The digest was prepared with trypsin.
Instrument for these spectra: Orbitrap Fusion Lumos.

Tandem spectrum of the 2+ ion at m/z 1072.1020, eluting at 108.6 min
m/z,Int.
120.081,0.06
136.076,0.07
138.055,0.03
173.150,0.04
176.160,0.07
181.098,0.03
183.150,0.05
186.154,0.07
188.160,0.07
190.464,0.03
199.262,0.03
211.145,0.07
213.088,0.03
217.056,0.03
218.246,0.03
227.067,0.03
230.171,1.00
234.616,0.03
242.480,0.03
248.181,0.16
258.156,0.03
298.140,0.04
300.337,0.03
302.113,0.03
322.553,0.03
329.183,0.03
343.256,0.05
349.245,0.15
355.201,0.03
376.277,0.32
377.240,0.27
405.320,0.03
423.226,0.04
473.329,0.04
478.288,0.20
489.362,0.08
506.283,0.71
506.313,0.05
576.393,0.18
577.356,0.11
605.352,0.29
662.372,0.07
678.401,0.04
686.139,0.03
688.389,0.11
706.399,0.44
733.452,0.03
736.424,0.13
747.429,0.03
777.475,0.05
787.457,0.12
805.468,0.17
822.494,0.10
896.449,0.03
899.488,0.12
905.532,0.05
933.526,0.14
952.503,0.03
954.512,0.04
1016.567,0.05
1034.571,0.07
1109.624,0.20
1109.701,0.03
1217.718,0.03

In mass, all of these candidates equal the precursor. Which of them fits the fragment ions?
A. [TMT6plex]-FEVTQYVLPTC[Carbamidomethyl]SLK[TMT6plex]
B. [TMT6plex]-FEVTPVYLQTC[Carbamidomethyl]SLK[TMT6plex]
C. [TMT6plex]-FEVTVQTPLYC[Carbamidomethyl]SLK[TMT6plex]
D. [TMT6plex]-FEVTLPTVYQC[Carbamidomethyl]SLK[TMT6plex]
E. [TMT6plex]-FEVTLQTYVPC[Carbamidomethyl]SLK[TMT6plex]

Final answer: C, [TMT6plex]-FEVTVQTPLYC[Carbamidomethyl]SLK[TMT6plex].

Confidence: confident
Peak labels:
m/z 376.277: y1
m/z 489.362: y2
m/z 576.393: y3
m/z 736.424: y4
m/z 899.488: y5
m/z 1109.624: y7
m/z 377.240: b1
m/z 506.283: b2
m/z 605.352: b3
m/z 706.399: b4
m/z 805.468: b5
m/z 933.526: b6
m/z 1034.571: b7
m/z 688.389: b4-H2O
m/z 787.457: b5-H2O
m/z 1016.567: b7-H2O
m/z 349.245: a1
m/z 478.288: a2
m/z 577.356: a3
m/z 678.401: a4
m/z 777.475: a5
m/z 905.532: a6
m/z 183.150: PL-CO internal
m/z 211.145: PL internal
m/z 329.183: TVQ internal
m/z 120.081: immonium F
m/z 136.076: immonium Y
m/z 230.171: cleaved tag